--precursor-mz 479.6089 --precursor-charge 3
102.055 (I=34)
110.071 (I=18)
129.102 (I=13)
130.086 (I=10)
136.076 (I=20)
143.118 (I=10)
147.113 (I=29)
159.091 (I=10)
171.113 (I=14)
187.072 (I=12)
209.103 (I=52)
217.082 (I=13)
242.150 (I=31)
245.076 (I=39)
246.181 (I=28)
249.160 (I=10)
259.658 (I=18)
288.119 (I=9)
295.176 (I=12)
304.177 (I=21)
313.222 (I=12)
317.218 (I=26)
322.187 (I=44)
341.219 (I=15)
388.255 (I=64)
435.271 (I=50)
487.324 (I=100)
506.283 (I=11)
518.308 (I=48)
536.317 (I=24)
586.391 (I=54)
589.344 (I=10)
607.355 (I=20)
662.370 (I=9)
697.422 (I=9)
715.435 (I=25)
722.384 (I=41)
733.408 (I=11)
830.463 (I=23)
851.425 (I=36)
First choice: HALITADEVVAAVK
Certainty: very strong, 99%
Chemical formula: C64H109N17O20 | Mass error: +1.0 ppm | Share of listed intensity explained: 90% | Bond coverage: 12 of 13 | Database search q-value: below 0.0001 | Protein: Pyruvate dehydrogenase E1 component subunit beta (Pden_3891, A1B8W3) | Location: 438-451 | Residues the ladder does not order: H1-A2
Fragment annotation: 147.113 y1; 246.181 y2; 317.218 y3; 388.255 y4; 487.324 y5; 586.391 y6; 715.435 y7; 830.463 y8; 209.103 b2; 322.187 b3; 435.271 b4; 536.317 b5; 607.355 b6; 722.384 b7; 851.425 b8; 129.102 y1-H2O; 130.086 y1-NH3; 697.422 y7-H2O; 518.308 b5-H2O; 259.658 b5-H2O(2+); 589.344 b6-H2O; 295.176 b6-H2O(2+); 143.118 int. VA-CO; 171.113 int. VA; 187.072 int. AD; 217.082 int. DE-CO; 242.150 int. VAA; 245.076 int. DE; 288.119 int. TAD; 341.219 int. VVAA; 102.055 immonium E; 110.071 immonium H

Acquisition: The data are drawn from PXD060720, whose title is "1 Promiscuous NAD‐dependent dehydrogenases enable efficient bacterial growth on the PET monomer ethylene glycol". The sample was taken from Paracoccus denitrificans SD1. Experimental condition: material: cells. The protease used was trypsin. Peptides were fragmented with HCD and the spectra were recorded on Orbitrap Exploris 480.